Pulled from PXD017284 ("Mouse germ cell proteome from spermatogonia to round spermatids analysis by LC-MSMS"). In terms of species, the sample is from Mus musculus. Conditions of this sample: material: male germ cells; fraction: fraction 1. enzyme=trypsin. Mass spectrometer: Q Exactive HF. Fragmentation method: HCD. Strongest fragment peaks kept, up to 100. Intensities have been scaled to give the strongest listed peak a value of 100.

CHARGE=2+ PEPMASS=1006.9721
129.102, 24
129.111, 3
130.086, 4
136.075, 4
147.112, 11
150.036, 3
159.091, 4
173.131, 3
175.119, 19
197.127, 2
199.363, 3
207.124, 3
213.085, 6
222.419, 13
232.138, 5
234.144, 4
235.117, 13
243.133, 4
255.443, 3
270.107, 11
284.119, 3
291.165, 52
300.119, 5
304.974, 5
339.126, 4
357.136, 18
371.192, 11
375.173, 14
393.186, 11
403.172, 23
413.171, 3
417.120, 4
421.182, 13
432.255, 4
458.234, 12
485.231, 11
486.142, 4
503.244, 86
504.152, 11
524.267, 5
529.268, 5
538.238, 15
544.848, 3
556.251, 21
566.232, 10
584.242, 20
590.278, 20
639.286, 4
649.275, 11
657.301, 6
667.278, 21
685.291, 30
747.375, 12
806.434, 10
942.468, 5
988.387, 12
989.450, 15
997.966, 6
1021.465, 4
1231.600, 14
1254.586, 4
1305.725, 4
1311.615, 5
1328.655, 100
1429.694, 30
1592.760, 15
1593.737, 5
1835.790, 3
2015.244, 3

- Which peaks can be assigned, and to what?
  175.119,y1
232.138,y2
458.234,y4
529.268,y5
1021.465,y9
1231.600,y11
1328.655,y12
1429.694,y13
1592.760,y14
284.119,b3
421.182,b4
584.242,b5
685.291,b6
1311.615,y12-NH3
403.172,b4-H2O
566.232,b5-H2O
667.278,b6-H2O
393.186,a4
556.251,a5
997.966,prec-H2O²⁺
207.124,int PH-CO
235.117,int PH
129.111,imm R
136.075,imm Y

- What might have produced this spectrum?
  EGPHYTPPISNYQAPEGR (confidence 99%)

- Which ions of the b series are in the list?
  b3, b4, b5 and b6.

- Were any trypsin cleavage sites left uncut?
  No, none.

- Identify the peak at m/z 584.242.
  You are looking at b5 at m/z 584.242, which corresponds to the first 5 residues (EGPHY), charge 1+.

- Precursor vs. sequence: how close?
  Calc. m/z 1006.9767, error -4.5 ppm.